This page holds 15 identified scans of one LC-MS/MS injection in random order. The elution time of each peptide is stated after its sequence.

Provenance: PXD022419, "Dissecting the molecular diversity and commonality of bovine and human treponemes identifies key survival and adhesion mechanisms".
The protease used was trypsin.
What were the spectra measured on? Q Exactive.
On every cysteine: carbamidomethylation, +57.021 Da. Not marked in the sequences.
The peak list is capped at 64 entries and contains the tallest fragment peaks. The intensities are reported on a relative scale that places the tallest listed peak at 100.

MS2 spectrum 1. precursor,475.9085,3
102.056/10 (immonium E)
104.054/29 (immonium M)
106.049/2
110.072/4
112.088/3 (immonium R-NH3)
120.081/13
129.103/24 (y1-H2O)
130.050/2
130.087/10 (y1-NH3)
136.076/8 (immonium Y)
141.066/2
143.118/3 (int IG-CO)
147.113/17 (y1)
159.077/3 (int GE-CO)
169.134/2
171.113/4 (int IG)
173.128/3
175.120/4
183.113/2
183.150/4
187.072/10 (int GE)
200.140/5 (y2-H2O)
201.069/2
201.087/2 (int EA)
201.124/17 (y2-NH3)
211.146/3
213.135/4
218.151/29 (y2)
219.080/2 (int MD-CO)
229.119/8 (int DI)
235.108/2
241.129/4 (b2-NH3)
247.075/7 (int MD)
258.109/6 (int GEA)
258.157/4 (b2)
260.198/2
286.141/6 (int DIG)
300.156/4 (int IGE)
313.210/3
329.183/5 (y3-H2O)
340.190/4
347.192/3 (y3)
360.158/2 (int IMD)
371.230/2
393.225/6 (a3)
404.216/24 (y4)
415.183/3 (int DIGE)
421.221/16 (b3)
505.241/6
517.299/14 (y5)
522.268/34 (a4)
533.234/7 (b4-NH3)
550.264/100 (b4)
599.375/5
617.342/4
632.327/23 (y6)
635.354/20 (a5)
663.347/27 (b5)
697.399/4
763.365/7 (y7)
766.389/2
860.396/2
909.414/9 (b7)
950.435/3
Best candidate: RTYEIMDIGEAK, near certain, 99%
Retention time: 41.4 min

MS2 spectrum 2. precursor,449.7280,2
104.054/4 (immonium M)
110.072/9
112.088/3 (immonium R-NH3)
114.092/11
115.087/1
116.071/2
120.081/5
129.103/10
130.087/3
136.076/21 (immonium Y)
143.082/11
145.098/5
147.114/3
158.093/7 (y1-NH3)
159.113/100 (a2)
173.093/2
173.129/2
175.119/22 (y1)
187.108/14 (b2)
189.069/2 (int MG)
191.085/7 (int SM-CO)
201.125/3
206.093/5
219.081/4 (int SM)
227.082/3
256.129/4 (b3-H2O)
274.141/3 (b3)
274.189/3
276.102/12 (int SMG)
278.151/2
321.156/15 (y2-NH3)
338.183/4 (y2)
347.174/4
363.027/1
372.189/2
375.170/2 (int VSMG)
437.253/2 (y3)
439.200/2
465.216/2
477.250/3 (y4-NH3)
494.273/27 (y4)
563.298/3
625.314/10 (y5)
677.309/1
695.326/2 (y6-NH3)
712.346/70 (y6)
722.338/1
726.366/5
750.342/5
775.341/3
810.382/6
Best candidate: SVSMGVYR, near certain, 99%
Retention time: 30.4 min

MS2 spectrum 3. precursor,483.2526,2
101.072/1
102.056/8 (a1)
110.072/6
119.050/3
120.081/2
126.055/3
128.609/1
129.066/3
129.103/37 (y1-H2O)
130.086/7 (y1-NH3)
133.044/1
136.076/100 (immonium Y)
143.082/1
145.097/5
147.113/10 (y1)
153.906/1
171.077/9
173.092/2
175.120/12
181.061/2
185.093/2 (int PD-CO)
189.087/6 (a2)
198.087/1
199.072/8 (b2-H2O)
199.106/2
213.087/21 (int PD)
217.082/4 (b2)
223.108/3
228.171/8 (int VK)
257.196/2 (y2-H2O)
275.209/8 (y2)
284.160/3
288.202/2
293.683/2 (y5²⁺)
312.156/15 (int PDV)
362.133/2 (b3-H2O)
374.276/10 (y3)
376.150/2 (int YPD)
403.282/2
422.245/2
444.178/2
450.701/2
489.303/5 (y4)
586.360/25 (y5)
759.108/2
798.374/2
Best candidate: ESYPDVKK, near certain, 99%
Retention time: 18.2 min

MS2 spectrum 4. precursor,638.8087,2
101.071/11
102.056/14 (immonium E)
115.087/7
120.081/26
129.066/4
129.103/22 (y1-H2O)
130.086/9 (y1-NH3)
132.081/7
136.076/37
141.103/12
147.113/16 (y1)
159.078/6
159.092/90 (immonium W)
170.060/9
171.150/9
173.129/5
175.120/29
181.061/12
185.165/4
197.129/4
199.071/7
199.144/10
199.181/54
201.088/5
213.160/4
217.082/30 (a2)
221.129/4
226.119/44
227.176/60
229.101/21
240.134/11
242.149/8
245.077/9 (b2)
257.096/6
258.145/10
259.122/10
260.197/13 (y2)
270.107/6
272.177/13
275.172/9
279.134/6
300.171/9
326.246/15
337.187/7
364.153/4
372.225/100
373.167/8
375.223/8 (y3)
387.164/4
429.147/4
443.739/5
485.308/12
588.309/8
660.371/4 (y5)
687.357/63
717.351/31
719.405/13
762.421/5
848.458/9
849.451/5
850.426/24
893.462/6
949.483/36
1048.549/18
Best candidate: DEDGSIWVDLK, near certain, 99%
Apparently also in the isolation window: LLVVYPWTQR (2+), giving 175.120 -> y1, 227.176 -> b2, 326.246 -> b3, 687.357 -> y5, 850.426 -> y6, 949.483 -> y7
Retention time: 60.8 min

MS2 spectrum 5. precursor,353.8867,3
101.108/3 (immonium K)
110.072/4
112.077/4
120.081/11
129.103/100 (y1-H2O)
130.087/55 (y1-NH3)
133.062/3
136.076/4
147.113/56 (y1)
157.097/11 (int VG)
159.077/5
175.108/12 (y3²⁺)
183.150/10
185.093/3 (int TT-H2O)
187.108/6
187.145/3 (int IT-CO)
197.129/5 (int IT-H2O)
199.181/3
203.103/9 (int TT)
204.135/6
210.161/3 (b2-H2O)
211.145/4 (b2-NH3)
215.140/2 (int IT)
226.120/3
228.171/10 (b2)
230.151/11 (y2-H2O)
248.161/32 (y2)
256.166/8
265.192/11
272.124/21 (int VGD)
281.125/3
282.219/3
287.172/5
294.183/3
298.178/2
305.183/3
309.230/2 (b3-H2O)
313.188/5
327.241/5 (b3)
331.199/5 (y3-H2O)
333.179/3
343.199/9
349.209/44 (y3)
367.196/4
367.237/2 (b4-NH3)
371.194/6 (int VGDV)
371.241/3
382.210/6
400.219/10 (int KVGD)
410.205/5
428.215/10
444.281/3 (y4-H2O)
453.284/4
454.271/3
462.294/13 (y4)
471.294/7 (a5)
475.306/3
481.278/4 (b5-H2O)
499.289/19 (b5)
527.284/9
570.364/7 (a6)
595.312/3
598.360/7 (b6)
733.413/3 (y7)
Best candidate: VKVGDVITTK, near certain, 98%
Retention time: 28.2 min

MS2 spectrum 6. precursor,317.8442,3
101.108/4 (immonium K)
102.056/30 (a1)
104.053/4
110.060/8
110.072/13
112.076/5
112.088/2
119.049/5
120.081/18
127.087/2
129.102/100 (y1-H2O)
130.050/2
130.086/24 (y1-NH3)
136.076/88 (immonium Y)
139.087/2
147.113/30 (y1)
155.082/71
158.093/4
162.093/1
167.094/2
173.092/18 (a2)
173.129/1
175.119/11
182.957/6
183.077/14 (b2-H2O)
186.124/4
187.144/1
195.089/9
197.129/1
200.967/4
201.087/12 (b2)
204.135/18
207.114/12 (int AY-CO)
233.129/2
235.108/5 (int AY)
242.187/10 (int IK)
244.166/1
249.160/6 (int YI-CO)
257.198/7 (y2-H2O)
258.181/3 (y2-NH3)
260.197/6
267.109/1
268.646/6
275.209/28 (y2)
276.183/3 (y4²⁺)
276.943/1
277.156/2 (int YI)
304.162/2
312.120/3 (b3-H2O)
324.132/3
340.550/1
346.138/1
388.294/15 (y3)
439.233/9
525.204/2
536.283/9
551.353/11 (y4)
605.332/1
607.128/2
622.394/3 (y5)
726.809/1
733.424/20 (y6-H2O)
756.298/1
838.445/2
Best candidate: EAEAYIKK, near certain, 99%
Retention time: 17.8 min

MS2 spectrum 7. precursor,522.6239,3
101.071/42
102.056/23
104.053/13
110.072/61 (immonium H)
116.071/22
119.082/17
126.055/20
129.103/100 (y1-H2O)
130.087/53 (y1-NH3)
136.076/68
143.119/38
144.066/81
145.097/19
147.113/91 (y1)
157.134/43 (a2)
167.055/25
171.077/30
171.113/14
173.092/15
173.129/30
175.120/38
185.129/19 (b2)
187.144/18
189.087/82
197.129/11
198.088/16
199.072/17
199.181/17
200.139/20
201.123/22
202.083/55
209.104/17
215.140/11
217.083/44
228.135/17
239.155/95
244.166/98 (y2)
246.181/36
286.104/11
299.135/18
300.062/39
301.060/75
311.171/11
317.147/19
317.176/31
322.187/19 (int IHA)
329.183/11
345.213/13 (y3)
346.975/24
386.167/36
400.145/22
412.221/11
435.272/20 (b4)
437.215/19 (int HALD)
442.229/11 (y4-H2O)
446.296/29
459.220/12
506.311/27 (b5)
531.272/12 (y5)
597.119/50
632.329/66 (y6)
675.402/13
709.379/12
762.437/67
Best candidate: ALIHALDSITADTPK, near certain, 99%
Retention time: 49.7 min

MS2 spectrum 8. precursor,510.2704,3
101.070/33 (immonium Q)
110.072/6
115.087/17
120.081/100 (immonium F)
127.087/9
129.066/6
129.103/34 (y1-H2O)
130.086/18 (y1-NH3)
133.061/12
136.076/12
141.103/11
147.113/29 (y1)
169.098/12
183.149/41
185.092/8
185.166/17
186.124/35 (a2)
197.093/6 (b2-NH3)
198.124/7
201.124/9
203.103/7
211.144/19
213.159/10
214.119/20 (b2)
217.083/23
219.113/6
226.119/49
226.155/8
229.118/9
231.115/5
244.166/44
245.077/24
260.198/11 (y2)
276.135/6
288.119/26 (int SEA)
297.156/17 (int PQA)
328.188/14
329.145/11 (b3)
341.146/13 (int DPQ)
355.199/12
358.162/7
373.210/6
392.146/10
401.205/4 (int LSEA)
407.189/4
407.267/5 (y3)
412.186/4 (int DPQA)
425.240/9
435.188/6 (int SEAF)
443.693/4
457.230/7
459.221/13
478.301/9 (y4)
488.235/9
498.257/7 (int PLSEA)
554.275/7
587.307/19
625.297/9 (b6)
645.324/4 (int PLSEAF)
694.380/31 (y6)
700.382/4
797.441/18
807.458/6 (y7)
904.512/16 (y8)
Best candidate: NVDPQAPLSEAFLK, very likely, 90%
Retention time: 56.4 min

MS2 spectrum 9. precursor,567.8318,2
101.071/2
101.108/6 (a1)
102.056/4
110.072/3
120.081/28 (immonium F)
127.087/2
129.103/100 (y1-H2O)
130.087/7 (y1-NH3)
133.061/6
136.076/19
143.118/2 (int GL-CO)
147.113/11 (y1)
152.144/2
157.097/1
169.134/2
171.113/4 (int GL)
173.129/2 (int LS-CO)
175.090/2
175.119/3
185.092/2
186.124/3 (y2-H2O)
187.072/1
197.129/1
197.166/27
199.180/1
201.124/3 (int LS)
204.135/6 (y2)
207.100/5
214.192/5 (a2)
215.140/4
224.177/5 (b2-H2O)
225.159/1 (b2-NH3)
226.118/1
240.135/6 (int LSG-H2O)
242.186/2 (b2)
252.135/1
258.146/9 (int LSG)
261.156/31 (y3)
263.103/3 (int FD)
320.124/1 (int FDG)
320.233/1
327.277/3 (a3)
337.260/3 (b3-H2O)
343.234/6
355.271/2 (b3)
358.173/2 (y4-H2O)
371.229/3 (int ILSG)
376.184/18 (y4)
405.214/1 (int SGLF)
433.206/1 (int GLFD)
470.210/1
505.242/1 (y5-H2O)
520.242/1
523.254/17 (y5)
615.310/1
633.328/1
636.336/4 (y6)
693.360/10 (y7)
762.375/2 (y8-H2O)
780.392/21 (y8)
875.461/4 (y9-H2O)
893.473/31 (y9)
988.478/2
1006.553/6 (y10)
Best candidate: KILSGLFDGGK, near certain, 99%
Retention time: 43.5 min

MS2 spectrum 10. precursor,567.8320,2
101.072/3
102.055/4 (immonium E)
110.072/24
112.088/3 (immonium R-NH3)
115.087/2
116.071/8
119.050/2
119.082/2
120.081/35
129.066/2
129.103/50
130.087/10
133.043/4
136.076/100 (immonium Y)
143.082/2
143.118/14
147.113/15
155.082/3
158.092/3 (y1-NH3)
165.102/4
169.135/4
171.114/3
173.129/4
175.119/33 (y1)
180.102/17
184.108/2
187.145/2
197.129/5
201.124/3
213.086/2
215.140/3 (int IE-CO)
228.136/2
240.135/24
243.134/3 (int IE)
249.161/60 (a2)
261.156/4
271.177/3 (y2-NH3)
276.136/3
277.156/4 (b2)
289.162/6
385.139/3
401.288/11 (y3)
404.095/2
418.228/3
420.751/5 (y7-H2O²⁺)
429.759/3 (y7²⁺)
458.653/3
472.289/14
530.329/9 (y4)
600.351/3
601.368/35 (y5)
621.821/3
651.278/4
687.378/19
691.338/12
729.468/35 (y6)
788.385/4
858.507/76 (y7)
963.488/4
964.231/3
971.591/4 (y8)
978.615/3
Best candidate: YIEKAEIIR, near certain, 99%
Retention time: 29.4 min

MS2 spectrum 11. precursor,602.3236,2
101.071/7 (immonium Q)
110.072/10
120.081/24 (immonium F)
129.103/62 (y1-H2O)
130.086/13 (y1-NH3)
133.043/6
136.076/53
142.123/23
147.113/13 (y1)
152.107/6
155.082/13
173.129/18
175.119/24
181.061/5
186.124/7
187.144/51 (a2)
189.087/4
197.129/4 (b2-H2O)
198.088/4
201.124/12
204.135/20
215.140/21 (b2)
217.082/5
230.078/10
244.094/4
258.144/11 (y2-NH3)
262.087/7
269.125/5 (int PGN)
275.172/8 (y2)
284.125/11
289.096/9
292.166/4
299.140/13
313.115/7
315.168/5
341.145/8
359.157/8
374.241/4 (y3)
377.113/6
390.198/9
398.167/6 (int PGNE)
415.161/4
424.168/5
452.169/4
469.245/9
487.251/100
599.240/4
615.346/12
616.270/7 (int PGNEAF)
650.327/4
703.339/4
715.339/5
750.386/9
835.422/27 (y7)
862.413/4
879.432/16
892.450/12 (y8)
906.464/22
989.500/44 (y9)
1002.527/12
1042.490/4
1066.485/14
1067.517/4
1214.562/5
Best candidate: ITPGNEAFVQK, near certain, 99%
Apparently also in the isolation window: ITDNM[Oxidation]FCAGYKPGEGK (3+), giving 204.135 -> y2, 390.198 -> y4, 487.251 -> y5, 615.346 -> y6, 906.464 -> y9
Retention time: 32.1 min

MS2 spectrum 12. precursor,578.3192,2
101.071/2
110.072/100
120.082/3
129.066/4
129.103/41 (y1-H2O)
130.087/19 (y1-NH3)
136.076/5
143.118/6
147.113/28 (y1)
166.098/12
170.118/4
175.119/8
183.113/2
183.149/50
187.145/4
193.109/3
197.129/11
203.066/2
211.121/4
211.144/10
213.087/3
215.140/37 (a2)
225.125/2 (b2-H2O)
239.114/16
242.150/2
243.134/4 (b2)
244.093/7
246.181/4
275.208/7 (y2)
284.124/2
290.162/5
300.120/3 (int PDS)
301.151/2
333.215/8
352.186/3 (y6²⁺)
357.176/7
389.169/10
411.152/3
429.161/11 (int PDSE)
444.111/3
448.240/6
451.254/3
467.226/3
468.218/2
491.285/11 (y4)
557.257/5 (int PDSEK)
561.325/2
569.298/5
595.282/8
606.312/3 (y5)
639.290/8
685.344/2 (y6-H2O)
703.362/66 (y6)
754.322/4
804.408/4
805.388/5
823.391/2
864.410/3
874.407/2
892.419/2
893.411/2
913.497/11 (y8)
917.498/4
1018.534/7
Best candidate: EIPIPDSEKK, near certain, 99%
Retention time: 27.2 min

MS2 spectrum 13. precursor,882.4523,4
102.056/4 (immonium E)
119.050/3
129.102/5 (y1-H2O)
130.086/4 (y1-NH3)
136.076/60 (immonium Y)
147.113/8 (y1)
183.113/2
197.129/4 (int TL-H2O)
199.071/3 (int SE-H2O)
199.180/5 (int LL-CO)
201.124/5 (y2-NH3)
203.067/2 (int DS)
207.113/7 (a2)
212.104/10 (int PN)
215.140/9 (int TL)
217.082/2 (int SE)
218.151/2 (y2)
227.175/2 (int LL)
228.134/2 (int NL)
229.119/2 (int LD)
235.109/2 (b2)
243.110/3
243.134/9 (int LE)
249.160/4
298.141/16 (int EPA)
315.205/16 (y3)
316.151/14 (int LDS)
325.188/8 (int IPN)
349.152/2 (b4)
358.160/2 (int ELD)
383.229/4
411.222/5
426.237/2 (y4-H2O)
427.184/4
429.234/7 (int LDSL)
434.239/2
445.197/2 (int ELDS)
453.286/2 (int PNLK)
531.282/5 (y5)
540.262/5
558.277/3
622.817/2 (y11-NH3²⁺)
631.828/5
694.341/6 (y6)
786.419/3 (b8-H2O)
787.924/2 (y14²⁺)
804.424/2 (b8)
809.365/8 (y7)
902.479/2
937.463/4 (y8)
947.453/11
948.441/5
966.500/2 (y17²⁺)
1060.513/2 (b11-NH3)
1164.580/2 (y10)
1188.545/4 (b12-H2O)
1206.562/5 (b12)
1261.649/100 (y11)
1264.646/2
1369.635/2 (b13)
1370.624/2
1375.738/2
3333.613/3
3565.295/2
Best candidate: AYGGLQTLADSEYLLELDSLIPNLKDYSEPAK, near certain, 99%
Retention time: 89.7 min

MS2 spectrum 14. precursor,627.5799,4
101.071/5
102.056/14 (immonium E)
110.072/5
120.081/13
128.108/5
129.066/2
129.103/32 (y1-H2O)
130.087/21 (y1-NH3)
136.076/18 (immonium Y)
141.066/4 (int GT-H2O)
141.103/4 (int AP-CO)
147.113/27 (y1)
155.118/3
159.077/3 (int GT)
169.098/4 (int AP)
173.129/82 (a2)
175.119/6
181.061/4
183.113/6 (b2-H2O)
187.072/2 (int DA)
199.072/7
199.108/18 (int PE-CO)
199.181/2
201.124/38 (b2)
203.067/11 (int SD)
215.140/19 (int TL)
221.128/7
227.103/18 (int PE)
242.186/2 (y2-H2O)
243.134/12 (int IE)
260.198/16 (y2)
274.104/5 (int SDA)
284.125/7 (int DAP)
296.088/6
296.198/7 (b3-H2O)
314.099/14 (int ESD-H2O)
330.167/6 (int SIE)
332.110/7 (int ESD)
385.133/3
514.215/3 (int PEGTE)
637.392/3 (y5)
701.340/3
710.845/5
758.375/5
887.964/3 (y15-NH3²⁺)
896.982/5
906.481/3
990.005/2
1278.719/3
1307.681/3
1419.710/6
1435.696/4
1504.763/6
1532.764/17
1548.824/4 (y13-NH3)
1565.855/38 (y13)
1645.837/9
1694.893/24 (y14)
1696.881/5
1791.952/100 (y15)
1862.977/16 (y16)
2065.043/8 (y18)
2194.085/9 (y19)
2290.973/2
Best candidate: ISIESDAPEGTEEKIRDYTLLK, near certain, 99%
Retention time: 52.3 min

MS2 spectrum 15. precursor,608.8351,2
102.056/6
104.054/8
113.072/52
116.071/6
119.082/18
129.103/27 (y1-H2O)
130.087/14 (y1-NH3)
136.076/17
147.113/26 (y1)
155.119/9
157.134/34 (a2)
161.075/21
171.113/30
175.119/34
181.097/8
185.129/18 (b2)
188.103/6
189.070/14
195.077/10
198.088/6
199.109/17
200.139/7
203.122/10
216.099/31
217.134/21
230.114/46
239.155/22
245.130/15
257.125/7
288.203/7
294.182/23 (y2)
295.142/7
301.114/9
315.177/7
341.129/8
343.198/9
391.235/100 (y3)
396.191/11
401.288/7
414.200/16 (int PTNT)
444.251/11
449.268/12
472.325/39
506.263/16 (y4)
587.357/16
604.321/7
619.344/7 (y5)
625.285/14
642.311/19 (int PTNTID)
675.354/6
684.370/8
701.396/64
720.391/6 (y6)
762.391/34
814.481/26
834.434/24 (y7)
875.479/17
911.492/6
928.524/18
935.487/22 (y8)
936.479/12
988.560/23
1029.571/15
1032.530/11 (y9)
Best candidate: IAPTNTIDPFK, near certain, 99%
Retention time: 47.4 min